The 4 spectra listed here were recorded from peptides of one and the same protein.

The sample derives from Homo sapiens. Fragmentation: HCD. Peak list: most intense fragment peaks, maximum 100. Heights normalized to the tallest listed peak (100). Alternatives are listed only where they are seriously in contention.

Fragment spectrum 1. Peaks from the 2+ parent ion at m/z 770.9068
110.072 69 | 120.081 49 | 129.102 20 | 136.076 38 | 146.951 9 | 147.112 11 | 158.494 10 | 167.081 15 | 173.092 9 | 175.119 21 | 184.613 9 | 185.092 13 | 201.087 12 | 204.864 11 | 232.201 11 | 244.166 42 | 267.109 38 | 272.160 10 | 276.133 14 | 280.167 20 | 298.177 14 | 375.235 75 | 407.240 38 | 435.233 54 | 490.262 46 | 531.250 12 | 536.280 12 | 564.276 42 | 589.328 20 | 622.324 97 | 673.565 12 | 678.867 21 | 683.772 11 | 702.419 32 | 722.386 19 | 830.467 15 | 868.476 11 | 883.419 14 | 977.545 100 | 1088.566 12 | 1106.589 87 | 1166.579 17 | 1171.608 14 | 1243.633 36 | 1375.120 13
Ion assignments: 175.12 [y1 +R] | 375.24 [y3 +LS] | 490.26 [y4 +D] | 589.33 [y5 +V] | 702.42 [y6 +L] | 830.47 [y7 +Q] | 977.55 [y8 +F] | 1106.59 [y9 +E] | 1243.63 [y10 +H] | 622.32 [y10^2] | 678.87 [y11^2 +L] | 722.39 [y12^2 +S] | 185.09 [b2 +PS] | 298.18 [b3 +L] | 435.23 [b4 +H] | 564.28 [b5 +E] | 1166.58 [b10] | 1088.57 [y9-H2O] | 167.08 [b2-H2O] | 280.17 [b3-H2O] | 407.24 [a4] | 536.28 [a5] | 267.11 [HE internal] | 276.13 [FQ internal] | 110.07 [Imm-H] | 120.08 [Imm-F]
Candidates:
* PSLHEFQLVDLSR [firm, 99%]

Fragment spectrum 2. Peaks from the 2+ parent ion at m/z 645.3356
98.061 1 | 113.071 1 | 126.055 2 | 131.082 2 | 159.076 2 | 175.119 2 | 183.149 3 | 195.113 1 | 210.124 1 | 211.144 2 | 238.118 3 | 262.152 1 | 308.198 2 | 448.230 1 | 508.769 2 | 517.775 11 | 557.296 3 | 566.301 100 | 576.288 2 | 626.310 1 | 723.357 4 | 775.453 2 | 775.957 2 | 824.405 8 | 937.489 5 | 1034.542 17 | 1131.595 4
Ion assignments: 175.12 [y1 +R] | 262.15 [y2 +S] | 448.23 [y3 +W] | 576.29 [y4 +Q] | 723.36 [y5 +F] | 824.41 [y6 +T] | 937.49 [y7 +L] | 1034.54 [y8 +P] | 517.78 [y8^2] | 1131.60 [y9 +P] | 566.30 [y9^2] | 159.08 [b2 +GT] | 508.77 [y8-H2O^2] | 557.30 [y9-H2O^2] | 238.12 [b3-H2O] | 131.08 [a2] | 183.15 [PL-CO internal] | 195.11 [PP internal] | 211.14 [PL internal] | 308.20 [PPL internal]
Candidates:
* GTPPLTFQWSR [firm, 99%]

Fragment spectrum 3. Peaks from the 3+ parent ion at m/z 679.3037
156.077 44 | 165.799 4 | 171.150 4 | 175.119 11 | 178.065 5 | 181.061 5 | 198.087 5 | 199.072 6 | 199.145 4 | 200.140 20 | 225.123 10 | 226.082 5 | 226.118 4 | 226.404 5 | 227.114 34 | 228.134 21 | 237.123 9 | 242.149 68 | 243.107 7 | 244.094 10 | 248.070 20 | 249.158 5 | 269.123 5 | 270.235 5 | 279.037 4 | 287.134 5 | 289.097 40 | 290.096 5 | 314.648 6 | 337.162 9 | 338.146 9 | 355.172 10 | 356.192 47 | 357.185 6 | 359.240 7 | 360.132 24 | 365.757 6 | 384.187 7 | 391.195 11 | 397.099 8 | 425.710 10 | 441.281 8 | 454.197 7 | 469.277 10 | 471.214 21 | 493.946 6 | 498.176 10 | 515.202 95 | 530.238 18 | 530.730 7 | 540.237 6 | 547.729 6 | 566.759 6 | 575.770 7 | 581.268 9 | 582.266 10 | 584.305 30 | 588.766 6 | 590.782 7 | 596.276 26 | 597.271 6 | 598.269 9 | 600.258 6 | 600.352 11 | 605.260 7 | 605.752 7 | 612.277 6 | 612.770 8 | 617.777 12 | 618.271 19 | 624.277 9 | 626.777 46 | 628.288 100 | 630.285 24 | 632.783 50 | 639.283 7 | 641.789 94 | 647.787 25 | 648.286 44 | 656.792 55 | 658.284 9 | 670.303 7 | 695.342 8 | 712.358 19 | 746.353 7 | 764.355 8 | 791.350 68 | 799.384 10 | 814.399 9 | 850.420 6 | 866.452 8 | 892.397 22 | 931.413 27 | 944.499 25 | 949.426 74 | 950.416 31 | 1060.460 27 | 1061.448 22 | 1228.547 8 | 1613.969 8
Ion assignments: 156.08 [y1 +H] | 227.11 [y2 +A] | 355.17 [y3 +Q] | 515.20 [y4 +C(+57.02)] | 628.29 [y5 +I] | 314.65 [y5^2] | 791.35 [y6 +Y] | 892.40 [y7 +T] | 949.43 [y8 +G] | 242.15 [b2 +IQ] | 356.19 [b3 +N] | 469.28 [b4 +L] | 584.31 [b5 +D] | 712.36 [b6 +Q] | 799.38 [b7 +S] | 337.16 [y3-H2O] | 338.15 [y3-NH3] | 498.18 [y4-NH3] | 931.41 [y8-H2O] | 1060.46 [y9-NH3] | 530.24 [y9-H2O^2] | 530.73 [y9-NH3^2] | 225.12 [b2-NH3] | 695.34 [b6-NH3] | 441.28 [a4] | 200.14 [NL-CO internal] | 228.13 [NL internal] | 243.11 [QN internal] | 244.09 [DQ internal] | 248.07 [SC(+57.02) internal] | 269.12 [QGT-H2O internal] | 287.13 [QGT internal] | 289.10 [C(+57.02)Q internal] | 360.13 [C(+57.02)QA internal]
Candidates:
* IQNLDQSC(+57.02)QGTYIC(+57.02)QAH [firm, 99%]

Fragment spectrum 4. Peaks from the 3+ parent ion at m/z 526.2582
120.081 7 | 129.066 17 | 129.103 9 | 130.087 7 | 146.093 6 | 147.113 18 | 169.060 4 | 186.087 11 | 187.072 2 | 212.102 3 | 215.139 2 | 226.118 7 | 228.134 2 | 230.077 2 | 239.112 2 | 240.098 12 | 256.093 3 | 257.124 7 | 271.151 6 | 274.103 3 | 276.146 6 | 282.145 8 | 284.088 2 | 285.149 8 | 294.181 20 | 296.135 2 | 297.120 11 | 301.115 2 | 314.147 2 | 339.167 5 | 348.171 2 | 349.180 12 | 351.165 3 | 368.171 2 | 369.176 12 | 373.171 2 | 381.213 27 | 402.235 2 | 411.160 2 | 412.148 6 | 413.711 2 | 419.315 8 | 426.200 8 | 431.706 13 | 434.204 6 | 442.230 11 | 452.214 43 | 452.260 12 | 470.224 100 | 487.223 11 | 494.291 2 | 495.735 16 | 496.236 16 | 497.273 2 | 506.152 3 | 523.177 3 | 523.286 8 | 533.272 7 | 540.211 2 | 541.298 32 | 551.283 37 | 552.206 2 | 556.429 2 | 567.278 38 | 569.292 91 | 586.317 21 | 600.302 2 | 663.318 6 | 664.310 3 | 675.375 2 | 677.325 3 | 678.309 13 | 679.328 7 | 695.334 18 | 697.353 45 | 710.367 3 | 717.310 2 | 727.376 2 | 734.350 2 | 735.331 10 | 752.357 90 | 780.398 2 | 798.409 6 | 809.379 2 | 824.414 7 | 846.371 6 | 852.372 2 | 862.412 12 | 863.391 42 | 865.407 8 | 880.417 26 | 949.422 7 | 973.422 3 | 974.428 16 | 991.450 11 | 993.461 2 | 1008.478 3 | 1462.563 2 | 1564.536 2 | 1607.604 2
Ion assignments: 147.11 [y1 +K] | 294.18 [y2 +F] | 381.21 [y3 +S] | 567.28 [y5 +DA] | 695.33 [y6 +Q] | 348.17 [y6^2] | 752.36 [y7 +G] | 880.42 [y8 +Q] | 1008.48 [y9 +Q] | 282.15 [b3 +PPS] | 369.18 [b4 +S] | 470.22 [b5 +T] | 569.29 [b6 +V] | 697.35 [b7 +Q] | 129.10 [y1-H2O] | 130.09 [y1-NH3] | 677.33 [y6-H2O] | 678.31 [y6-NH3] | 339.17 [y6-H2O^2] | 734.35 [y7-H2O] | 735.33 [y7-NH3] | 368.17 [y7-NH3^2] | 862.41 [y8-H2O] | 863.39 [y8-NH3] | 431.71 [y8-H2O^2] | 991.45 [y9-NH3] | 495.74 [y9-H2O^2] | 351.17 [b4-H2O] | 452.21 [b5-H2O] | 551.28 [b6-H2O] | 865.41 [b9-NH3] | 993.46 [b10-NH3] | 442.23 [a5] | 541.30 [a6] | 186.09 [QG internal] | 187.07 [DA internal] | 228.13 [VQ internal] | 256.09 [DAS-H2O internal] | 257.12 [QQ internal] | 274.10 [DAS internal] | 301.12 [GQD internal] | 314.15 [QQG internal] | 373.17 [PSST internal] | 600.30 [PSSTVQ internal] | 120.08 [Imm-F] | 496.24 [y9-H2O^2+i]
Candidates:
* PPSSTVQQGQDASFK [firm, 98%]

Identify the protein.
Basement membrane-specific heparan sulfate proteoglycan core protein (HSPG2, P98160).